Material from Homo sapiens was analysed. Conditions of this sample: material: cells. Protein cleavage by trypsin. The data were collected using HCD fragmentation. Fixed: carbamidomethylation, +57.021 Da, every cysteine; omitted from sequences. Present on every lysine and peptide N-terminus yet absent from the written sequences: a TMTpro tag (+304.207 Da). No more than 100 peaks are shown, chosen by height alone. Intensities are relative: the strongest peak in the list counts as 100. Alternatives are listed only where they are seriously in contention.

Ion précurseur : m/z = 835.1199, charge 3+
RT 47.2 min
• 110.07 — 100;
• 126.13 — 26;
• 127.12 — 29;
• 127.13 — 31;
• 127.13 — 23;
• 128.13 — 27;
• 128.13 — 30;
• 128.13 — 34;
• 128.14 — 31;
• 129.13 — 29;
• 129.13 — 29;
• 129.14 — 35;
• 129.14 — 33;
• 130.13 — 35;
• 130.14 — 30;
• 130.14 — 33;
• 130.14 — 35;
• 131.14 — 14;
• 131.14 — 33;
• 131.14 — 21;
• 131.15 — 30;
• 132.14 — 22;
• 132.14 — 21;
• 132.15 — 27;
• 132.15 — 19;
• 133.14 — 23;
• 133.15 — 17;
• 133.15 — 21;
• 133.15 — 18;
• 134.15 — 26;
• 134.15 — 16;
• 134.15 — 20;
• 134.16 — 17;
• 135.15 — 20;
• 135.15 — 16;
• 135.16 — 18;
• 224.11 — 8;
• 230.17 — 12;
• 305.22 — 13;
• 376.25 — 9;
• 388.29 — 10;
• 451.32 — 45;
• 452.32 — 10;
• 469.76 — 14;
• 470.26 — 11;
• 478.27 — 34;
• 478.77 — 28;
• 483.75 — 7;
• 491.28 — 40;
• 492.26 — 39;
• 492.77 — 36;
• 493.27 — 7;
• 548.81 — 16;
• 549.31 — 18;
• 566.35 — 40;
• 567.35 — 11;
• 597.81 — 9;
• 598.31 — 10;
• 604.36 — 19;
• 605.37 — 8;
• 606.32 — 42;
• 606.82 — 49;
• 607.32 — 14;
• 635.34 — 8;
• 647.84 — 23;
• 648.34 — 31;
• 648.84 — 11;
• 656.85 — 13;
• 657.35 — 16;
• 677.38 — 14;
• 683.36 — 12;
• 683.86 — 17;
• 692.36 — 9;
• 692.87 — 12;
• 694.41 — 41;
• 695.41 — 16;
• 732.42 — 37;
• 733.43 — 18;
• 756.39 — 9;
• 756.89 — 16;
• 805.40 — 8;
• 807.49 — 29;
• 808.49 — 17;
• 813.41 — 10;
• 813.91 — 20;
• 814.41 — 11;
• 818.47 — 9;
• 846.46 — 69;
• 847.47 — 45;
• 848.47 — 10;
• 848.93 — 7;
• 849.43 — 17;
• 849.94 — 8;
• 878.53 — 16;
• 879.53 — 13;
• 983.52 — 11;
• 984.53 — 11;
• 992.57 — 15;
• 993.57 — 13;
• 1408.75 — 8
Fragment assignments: Imm-H = 110.07; reporter = 126.13; reporter = 127.12; reporter = 127.13; reporter = 127.13; reporter = 128.13; reporter = 128.13; reporter = 128.13; reporter = 128.14; reporter = 129.13; reporter = 129.13; reporter = 129.14; reporter = 129.14; reporter = 130.13; reporter = 130.14; reporter = 130.14; reporter = 130.14; reporter = 131.14; reporter = 131.14; reporter = 131.14; reporter = 131.15; reporter = 132.14; reporter = 132.14; reporter = 132.15; reporter = 132.15; reporter = 133.14; reporter = 133.15; reporter = 133.15; reporter = 133.15; reporter = 134.15; reporter = 134.15; reporter = 134.15; reporter = 134.16; reporter = 135.15; reporter = 135.15; reporter = 135.16; cleaved tag = 305.22; b1 = 376.25; y1 = 451.32; y1 13C = 452.32; b6-NH3++ = 483.75; b2 = 491.28; b6++ = 492.26; b6++ 13C = 492.77; b6++ 13C2 = 493.27; b7++ = 548.81; b7++ 13C = 549.31; y2 = 566.35; y2 13C = 567.35; b8-NH3++ = 597.81; b8-NH3++ 13C = 598.31; b3 = 604.36; b3 13C = 605.37; b8++ = 606.32; b8++ 13C = 606.82; b8++ 13C2 = 607.32; b9-H2O++ = 647.84; b9-H2O++ 13C = 648.34; b9-H2O++ 13C2 = 648.84; b9++ = 656.85; b9++ 13C = 657.35; y3-NH3 = 677.38; b10-H2O++ = 683.36; b10-H2O++ 13C = 683.86; b10++ = 692.36; b10++ 13C = 692.87; y3 = 694.41; y3 13C = 695.41; b4 = 732.42; b4 13C = 733.43; b11++ = 756.39; b11++ 13C = 756.89; y4 = 807.49; y4 13C = 808.49; b12++ = 813.41; b12++ 13C = 813.91; b12++ 13C2 = 814.41; a5 = 818.47; b5 = 846.46; b5 13C = 847.47; b5 13C2 = 848.47; b13++ = 848.93; y5 = 878.53; y5 13C = 879.53; b6 = 983.52; b6 13C = 984.53; y6 = 992.57; y6 13C = 993.57
Candidate sequences:
- ADLQNHLDTAQNALQDK - 99%
Modified residues: only the fixed ones
Mass error: +2.2 ppm
From protein: Early endosome antigen 1 (EEA1, Q15075)
Position in protein: 663-679
Protein's organism: Homo sapiens
Order taken from the database: none